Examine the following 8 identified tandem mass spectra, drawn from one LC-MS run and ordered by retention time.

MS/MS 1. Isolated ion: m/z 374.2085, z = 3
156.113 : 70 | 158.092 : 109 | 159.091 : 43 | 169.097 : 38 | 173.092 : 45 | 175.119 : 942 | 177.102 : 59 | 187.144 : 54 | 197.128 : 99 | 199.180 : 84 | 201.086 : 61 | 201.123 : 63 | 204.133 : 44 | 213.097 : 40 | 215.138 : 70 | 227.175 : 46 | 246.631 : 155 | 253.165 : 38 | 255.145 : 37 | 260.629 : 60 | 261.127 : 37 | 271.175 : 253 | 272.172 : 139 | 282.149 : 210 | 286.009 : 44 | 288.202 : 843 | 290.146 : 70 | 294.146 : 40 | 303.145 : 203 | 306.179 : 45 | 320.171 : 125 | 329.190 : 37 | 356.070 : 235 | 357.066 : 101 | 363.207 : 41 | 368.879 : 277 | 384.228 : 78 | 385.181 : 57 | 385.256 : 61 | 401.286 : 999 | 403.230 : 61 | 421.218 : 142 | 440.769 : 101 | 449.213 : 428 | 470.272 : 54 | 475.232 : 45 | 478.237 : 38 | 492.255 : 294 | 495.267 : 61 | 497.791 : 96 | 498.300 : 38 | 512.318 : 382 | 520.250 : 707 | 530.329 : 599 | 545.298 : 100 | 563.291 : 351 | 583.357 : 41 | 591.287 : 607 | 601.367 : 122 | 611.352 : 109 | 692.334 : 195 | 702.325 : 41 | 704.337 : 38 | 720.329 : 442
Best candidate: YREAAEIIR (0.99)
Modifications: none; Error: +0.0 ppm; Cleavages seen: 7 of 8; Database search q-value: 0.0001
Marked peaks: y_1-NH3 = 158.092; int EA-CO = 173.092; y_1 = 175.119; int II-CO = 199.180; int EA = 201.086; int II = 227.175; b_4 2+ = 260.629; y_2-NH3 = 271.175; y_2 = 288.202; b_2-NH3 = 303.145; b_2 = 320.171; y_3 = 401.286; a_3 = 421.218; b_3 = 449.213; y_8-H2O 2+ = 470.272; a_4 = 492.255; y_4-H2O = 512.318; b_4 = 520.250; y_4 = 530.329; a_5 = 563.291; y_5-H2O = 583.357; b_5 = 591.287; y_5 = 601.367; a_6 = 692.334; b_6-H2O = 702.325; b_6 = 720.329

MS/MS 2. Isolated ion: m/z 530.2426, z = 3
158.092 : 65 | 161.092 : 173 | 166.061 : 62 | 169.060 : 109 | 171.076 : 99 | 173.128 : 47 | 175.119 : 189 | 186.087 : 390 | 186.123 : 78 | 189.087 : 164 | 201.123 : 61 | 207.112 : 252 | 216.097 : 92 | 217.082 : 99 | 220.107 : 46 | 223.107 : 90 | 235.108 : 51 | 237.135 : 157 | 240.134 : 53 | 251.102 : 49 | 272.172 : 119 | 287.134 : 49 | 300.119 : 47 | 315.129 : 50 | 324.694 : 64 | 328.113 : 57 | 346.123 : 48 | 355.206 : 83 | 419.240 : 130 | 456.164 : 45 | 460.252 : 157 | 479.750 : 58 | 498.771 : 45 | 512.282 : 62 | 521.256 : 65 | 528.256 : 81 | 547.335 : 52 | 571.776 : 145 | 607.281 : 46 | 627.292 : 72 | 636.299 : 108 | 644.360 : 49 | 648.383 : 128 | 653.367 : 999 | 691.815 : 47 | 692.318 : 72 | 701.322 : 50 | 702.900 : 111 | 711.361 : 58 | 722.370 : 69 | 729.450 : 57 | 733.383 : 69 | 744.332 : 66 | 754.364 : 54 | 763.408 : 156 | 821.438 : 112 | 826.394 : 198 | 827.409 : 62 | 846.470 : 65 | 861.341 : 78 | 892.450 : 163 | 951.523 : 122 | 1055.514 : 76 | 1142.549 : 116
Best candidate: TSEESYEDTKFPR (0.99)
Modifications: none; Error: +0.4 ppm; Cleavages seen: 12 of 12; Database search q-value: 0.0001
Marked peaks: y_1-NH3 = 158.092; a_2 = 161.092; b_2-H2O = 171.076; y_1 = 175.119; b_2 = 189.087; y_2 = 272.172; b_3-H2O = 300.119; y_5 2+ = 324.694; int SEE-H2O = 328.113; int SEE = 346.123; y_3 = 419.240; y_8 2+ = 528.256; y_4 = 547.335; y_9 2+ = 571.776; y_10-H2O 2+ = 627.292; y_10 2+ = 636.299; y_5 = 648.383; y_11-H2O 2+ = 691.815; y_11-H2O 2+ M+1 = 692.318; y_12 2+ = 744.332; y_6 = 763.408; y_7 = 892.450; y_8 = 1055.514; y_9 = 1142.549

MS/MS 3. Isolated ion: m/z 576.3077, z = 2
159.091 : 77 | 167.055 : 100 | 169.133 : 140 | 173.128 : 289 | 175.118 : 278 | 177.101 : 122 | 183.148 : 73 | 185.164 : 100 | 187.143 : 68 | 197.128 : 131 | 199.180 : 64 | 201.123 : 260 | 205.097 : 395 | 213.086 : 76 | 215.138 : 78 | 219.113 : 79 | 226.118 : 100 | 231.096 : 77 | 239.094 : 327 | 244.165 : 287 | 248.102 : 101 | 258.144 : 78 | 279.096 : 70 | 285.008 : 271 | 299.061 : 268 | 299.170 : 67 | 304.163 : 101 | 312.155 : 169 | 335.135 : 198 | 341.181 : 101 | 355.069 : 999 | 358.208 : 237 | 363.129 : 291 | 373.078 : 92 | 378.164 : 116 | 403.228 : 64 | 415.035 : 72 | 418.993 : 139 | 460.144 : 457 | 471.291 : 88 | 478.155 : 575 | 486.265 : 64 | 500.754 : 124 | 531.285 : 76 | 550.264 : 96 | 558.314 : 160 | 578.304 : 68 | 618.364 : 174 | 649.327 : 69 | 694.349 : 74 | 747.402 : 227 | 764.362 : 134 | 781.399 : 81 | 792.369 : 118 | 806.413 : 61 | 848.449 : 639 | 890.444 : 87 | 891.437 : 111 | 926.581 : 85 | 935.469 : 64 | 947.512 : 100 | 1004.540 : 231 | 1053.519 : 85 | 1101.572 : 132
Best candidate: FGVTEFINPK (0.99)
Modifications: none; Error: -1.2 ppm; Cleavages seen: 8 of 9; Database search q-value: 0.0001
Marked peaks: a_2 = 177.101; b_2 = 205.097; y_2 = 244.165; int GVT = 258.144; b_3 = 304.163; y_3-NH3 = 341.181; y_3 = 358.208; int TEF = 378.164; y_4 = 471.291; y_5 = 618.364; y_6 = 747.402; y_7 = 848.449; b_8-H2O = 890.444; y_8 = 947.512; y_9 = 1004.540

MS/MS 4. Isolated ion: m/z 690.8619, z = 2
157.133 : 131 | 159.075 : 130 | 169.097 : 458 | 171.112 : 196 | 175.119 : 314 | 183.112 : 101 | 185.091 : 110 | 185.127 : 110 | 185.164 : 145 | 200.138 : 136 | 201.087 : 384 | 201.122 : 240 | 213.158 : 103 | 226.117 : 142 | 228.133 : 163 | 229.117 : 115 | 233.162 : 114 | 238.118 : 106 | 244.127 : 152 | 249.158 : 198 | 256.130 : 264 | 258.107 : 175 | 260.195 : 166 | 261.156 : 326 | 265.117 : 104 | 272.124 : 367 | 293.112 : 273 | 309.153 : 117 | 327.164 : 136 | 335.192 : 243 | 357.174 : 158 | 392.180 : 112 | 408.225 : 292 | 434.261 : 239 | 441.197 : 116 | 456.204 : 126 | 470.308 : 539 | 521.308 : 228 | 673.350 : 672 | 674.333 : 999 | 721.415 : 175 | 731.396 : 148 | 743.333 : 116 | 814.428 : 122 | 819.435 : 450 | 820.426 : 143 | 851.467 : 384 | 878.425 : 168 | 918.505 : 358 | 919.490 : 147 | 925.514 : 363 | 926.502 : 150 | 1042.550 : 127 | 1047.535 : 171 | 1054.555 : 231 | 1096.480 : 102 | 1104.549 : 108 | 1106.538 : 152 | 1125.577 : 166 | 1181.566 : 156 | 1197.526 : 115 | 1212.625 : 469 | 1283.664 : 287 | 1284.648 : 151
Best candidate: AVYEVSFDPVVR (0.90)
Modifications: none; Error: +0.5 ppm; Cleavages seen: 6 of 11; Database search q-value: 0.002
Marked peaks: b_2 = 171.112; y_1 = 175.119; y_4 = 470.308; y_7 = 819.435; y_8 = 918.505; y_9 = 1047.535

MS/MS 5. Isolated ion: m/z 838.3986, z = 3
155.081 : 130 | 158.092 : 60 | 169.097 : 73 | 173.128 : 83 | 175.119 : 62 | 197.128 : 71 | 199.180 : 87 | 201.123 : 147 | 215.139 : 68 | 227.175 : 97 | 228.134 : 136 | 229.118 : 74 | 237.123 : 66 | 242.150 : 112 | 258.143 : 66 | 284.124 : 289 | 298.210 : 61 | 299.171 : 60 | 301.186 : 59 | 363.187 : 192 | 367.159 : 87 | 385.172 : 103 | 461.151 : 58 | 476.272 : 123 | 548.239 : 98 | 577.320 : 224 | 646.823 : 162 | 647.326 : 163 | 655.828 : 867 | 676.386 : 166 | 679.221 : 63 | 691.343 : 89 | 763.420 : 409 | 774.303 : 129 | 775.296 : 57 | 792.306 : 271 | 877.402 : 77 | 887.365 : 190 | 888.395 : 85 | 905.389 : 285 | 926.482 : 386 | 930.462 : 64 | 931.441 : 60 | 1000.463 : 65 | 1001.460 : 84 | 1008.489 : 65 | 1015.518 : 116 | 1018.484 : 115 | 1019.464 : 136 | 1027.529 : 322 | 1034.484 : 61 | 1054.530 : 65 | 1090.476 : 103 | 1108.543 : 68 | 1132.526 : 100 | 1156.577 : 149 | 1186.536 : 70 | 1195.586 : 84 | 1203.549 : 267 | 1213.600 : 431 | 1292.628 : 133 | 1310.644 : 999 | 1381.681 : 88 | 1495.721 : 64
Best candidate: ISMSEEDLLNAPGETYSVTLSEK (0.90)
Modifications: none; Error: -6.0 ppm; Cleavages seen: 16 of 22; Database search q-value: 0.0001; Protein match: Plastocyanin (LOC104222137, A0A1U7WBN2); Position in protein: 123-145
Marked peaks: int PG = 155.081; int AP = 169.097; a_2 = 173.128; int TL-H2O = 197.128; int LL-CO = 199.180; b_2 = 201.123; int TL = 215.139; int LL = 227.175; int LN = 228.134; int DL = 229.118; y_2-H2O = 258.143; int PGE = 284.124; int LNA = 299.171; y_3 = 363.187; int PGET = 385.172; int SEED = 461.151; y_4 = 476.272; b_5 = 548.239; y_5 = 577.320; y_12-H2O 2+ = 646.823; y_12-H2O 2+ M+1 = 647.326; y_12 2+ = 655.828; y_6 = 676.386; y_13 2+ = 691.343; y_7 = 763.420; b_7-H2O = 774.303; b_7 = 792.306; b_8 = 905.389; y_8 = 926.482; b_9-H2O = 1000.463; b_9 = 1018.484; y_9 = 1027.529; b_10 = 1132.526; y_10 = 1156.577; b_11-NH3 = 1186.536; y_11-H2O = 1195.586; b_11 = 1203.549; y_11 = 1213.600; y_12-H2O = 1292.628; y_12 = 1310.644; y_13 = 1381.681; y_14 = 1495.721

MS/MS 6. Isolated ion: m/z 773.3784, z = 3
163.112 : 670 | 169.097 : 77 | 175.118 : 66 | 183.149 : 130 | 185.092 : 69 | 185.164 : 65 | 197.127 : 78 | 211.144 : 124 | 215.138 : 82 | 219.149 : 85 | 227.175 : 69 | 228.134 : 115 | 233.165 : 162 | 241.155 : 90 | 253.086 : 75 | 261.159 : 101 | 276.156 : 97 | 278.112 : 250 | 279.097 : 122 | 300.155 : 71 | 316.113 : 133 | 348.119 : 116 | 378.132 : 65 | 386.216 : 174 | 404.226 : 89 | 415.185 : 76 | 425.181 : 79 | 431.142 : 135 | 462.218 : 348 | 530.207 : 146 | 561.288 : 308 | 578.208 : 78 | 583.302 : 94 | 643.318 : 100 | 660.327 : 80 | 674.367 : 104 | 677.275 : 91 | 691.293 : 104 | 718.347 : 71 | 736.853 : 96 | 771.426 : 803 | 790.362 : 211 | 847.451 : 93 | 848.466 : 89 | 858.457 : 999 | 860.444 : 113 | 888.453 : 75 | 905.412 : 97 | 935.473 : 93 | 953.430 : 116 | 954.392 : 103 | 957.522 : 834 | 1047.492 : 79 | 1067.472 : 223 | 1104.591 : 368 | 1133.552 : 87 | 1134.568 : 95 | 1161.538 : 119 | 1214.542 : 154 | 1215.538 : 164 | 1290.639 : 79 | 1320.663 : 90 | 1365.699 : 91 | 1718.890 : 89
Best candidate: IFDDEAVYNFFVSPIVGEEK (0.99)
Modifications: none; Error: -0.9 ppm; Cleavages seen: 13 of 19; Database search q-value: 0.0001; Protein match: ATP synthase delta chain, chloroplastic (LOC104229705, A0A1U7X2J7); Position in protein: 96-115
Marked peaks: int PI-CO = 183.149; int SP = 185.092; int PI = 211.144; a_2 = 233.165; b_2 = 261.159; y_2 = 276.156; int YN = 278.112; int EAV = 300.155; int DEA = 316.113; int FDD = 378.132; y_7 2+ = 386.216; int DEAV = 415.185; int YNF = 425.181; int DDEA = 431.142; y_4 = 462.218; y_5 = 561.288; y_6 = 674.367; b_6 = 691.293; y_7 = 771.426; b_7 = 790.362; y_8 = 858.457; b_8 = 953.430; y_9 = 957.522; b_9 = 1067.472; y_10 = 1104.591; b_10 = 1214.542; b_10 M+1 = 1215.538; y_12 = 1365.699

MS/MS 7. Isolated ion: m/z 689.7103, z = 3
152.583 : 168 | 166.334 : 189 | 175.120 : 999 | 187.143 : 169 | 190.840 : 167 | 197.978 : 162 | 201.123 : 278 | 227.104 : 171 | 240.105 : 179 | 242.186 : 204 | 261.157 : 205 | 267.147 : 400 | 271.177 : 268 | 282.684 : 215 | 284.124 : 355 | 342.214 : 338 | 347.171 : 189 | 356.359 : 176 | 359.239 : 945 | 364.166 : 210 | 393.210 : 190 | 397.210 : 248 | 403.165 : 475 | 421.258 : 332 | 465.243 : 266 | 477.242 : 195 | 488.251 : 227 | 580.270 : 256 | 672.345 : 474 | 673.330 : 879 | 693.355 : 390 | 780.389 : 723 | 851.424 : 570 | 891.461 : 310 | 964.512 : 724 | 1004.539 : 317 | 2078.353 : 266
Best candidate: FFSLLPGEIVLASLDGFNK (0.99)
Modifications: none; Error: +0.1 ppm; Cleavages seen: 9 of 18; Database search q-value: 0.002
Marked peaks: y_2 = 261.157; a_2 = 267.147; int PGE = 284.124; b_3-H2O = 364.166; int LPGE = 397.210; y_4 = 465.243; b_4-H2O = 477.242; y_5 = 580.270; y_6 = 693.355; y_7 = 780.389; y_8 = 851.424; b_8 = 891.461; y_9 = 964.512; b_9 = 1004.539

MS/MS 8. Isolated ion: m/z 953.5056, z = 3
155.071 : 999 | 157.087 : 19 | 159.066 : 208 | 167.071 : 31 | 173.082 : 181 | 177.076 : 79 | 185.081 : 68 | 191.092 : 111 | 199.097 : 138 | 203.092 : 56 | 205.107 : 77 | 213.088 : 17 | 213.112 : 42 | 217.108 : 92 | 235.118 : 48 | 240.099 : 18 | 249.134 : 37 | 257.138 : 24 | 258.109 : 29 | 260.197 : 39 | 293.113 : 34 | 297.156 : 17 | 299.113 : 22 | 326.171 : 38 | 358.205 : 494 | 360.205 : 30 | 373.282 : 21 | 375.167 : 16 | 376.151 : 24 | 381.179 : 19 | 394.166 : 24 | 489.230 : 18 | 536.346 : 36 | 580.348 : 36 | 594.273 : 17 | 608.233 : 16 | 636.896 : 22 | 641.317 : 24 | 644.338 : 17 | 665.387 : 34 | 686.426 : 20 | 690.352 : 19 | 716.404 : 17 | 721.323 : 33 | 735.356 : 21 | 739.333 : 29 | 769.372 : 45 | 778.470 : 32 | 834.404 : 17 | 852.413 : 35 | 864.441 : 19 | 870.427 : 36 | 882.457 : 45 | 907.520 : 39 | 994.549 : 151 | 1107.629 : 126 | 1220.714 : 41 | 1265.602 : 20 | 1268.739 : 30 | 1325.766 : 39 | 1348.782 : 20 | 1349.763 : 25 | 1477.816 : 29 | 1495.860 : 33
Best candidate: YETLSYLPDLSVEQLLSEIEYLLK (0.99)
Modifications: none; Error: +2.1 ppm; Cleavages seen: 15 of 23; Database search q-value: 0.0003; Protein match: Ribulose bisphosphate carboxylase small subunit, chloroplastic (rbcS, A0A0S4IJL0); Position in protein: 69-92
Marked peaks: y_2 = 260.197; b_2 = 293.113; y_3 = 373.282; b_3-H2O = 376.151; b_3 = 394.166; b_4-H2O = 489.230; y_4 = 536.346; b_5 = 594.273; y_5 = 665.387; b_6-H2O = 739.333; y_6 = 778.470; b_7-H2O = 852.413; b_7 = 870.427; y_7 = 907.520; y_8 = 994.549; y_9 = 1107.629; y_10 = 1220.714; y_11 = 1348.782; y_12 = 1477.816

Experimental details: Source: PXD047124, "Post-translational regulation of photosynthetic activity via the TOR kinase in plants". This one is from Nicotiana benthamiana. Sample conditions: material: leaf; treatment: biotin labelling; extract: streptavidin enrichment of biotinylated proteins. Digested with trypsin. Which instrument and fragmentation? Q Exactive and HCD.